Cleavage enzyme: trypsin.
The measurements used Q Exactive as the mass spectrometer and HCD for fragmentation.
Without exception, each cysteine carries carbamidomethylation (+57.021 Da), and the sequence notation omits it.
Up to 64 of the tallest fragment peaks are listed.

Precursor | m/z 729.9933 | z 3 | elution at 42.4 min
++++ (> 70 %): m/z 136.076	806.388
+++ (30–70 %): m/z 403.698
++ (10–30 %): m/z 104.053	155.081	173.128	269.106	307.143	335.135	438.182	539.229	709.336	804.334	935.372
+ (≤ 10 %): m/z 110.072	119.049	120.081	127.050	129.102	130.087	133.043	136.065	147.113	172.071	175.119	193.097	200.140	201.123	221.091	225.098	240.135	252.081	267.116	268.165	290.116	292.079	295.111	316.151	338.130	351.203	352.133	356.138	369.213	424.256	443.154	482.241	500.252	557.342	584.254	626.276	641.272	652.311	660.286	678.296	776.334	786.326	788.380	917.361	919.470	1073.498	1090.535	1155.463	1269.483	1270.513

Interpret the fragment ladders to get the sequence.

Converting the precursor at m/z 729.9933 (3+) to neutral mass gives 2186.958 Da.

y series, reading in from the C-terminus, initial value water plus a proton (19.018):
y1 147.113: +128.095 = K
y2 307.143: +160.030 = C(+57.02)
y3 438.182: +131.039 = M
y4 539.229: +101.047 = T
y5 652.311: +113.082 = L/I
y6 709.336: +57.025 = G
y7 806.388: +97.052 = P
y8 919.470: +113.082 = L/I
y10 1090.535: +171.065 = possibly G + N (order not shown)
Going from the last y ion to the whole peptide (MH+): 1097.43 = a gap of unknown composition

Reading from the N-terminal end, the b series starts at a proton (1.007):
b2 269.106: +268.099 = possibly H + M (order not shown)
b3 356.138: +87.032 = S
b5 584.254: +228.116 = possibly D + L/I, or E + V (order not shown)
b6 641.272: +57.018 = G
b7 804.334: +163.062 = Y
b8 935.372: +131.038 = M
b10 1155.463: +220.091 = possibly G + Y (order not shown)

From b 935.372, y 1090.535 and the neutral mass: 163.07 = Y
From b 1155.463, y 1090.535 and the neutral mass: 57.03 = G
From b 1155.463, y 919.470 and the neutral mass: 114.04 = N

These steps get as far as [268.099]S[228.116]GYMYGNLPGLTMCK, leaving the gaps open. L stands for leucine or isoleucine, which have the same mass.

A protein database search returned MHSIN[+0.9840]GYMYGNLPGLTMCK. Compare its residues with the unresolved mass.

268.099 = MH (calculated 268.099)
228.116 = IN[+0.9840] (calculated 228.111)
Whole peptide: calculated 2186.962 Da, measured 2186.958.

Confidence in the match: very high, 98%
What each peak is: 104.053 imm M; 110.072 imm H; 129.102 y1-H2O; 130.087 y1-NH3; 133.043 imm C(cam); 136.076 imm Y; 147.113 y1; 155.081 internal PG; 172.071 internal GN; 173.128 internal SI-CO; 193.097 internal GY-CO; 201.123 internal SI; 221.091 internal GY; 225.098 internal HS; 267.116 internal YM-CO; 268.165 internal LPG; 269.106 b2; 290.116 y2-NH3; 292.079 internal MC; 295.111 internal YM; 307.143 y2; 316.151 internal SIN[+0.9840]; 335.135 internal YGN; 338.130 b3-H2O; 352.133 internal GYM; 356.138 b3; 369.213 internal PGLT; 403.698 y7 2+; 438.182 y3; 500.252 internal PGLTM; 539.229 y4; 584.254 b5; 641.272 b6; 652.311 y5; 660.286 internal PGLTMC; 709.336 y6; 776.334 a7; 786.326 b7-H2O; 788.380 y7-H2O; 804.334 b7; 806.388 y7; 917.361 b8-H2O; 919.470 y8; 935.372 b8; 1090.535 y10; 1155.463 b10